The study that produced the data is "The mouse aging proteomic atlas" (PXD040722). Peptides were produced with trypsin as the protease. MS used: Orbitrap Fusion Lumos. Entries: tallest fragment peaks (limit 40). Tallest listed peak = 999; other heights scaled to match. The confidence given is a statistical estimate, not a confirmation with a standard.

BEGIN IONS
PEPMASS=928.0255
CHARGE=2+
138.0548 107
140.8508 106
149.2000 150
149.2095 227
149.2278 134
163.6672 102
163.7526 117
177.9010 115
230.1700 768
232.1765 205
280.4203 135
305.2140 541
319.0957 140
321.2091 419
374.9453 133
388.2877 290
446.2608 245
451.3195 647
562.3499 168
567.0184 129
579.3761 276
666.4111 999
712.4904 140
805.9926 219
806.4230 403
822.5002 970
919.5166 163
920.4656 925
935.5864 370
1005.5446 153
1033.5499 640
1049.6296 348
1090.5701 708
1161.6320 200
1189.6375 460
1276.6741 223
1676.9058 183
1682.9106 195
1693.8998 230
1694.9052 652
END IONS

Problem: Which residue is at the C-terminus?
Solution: That is lysine (K).

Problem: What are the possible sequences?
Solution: (+42.01)-SDEK(+304.21)NLGVSQK(+304.21)
Match probability: 0.99

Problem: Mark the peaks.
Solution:
y(1)+ +K(+304.21): 451.3195
y(2)+ +Q: 579.3761
y(3)+ +S: 666.4111
y(5)+ +GV: 822.5002
y(6)+ +L: 935.5864
y(7)+ +N: 1049.6296
y(9)++ +EK(+304.21): 805.9926
b(4)+: 806.4230
b(5)+ +N: 920.4656
b(6)+ +L: 1033.5499
b(7)+ +G: 1090.5701
b(8)+ +V: 1189.6375
b(9)+ +S: 1276.6741
y(2)-NH3+: 562.3499
precursor-NH3++: 919.5166
intact tag: 305.2140

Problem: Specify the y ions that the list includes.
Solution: y1, y2, y3, y5, y6, y7 and y9.